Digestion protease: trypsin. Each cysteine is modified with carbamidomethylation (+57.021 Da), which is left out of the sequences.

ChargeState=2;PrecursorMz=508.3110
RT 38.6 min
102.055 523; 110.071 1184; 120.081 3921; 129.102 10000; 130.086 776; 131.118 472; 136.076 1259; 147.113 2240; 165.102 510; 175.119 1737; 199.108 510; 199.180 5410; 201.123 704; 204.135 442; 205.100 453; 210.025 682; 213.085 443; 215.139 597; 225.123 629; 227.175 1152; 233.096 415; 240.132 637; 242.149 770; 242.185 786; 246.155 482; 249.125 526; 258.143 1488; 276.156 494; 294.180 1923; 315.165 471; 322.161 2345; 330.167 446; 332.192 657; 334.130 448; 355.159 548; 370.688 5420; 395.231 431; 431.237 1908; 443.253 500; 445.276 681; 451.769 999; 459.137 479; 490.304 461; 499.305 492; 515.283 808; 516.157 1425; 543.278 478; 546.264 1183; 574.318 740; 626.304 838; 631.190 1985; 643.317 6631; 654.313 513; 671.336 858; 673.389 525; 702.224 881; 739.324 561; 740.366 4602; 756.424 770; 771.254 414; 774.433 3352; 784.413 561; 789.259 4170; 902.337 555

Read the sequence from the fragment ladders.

A precursor at m/z 508.3110 with charge 2+ means a neutral mass of 1014.607 Da.

Reading from the C-terminal end, the y series starts at water plus a proton (19.018):
y1 147.113: +128.095 = K
y2 204.135: +57.022 = G
y3 332.192: +128.057 = Q
y4 445.276: +113.084 = L/I
y5 574.318: +129.042 = E
y6 673.389: +99.071 = V
y7 774.433: +101.044 = T
From the end of the y ladder to the whole peptide (MH+): 241.18 = maybe K + L/I; order not shown

Result: [gap 241.18]TVELQGK, incomplete where a mass is shown. L = Leu or Ile.

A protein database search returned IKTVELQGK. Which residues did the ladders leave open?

241.18: IK, 241.179 by calculation
Its calculated mass is 1014.607 Da, and the precursor gives 1014.607.

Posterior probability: 99%
Fragment ions:
* 102.055 = immonium E
* 129.102 = y1-H2O
* 130.086 = y1-NH3
* 147.113 = y1
* 204.135 = y2
* 242.185 = b2
* 315.165 = y3-NH3
* 332.192 = y3
* 443.253 = y8-NH3++
* 445.276 = y4
* 451.769 = y8++
* 499.305 = precursor-H2O++
* 574.318 = y5
* 673.389 = y6
* 756.424 = y7-H2O
* 774.433 = y7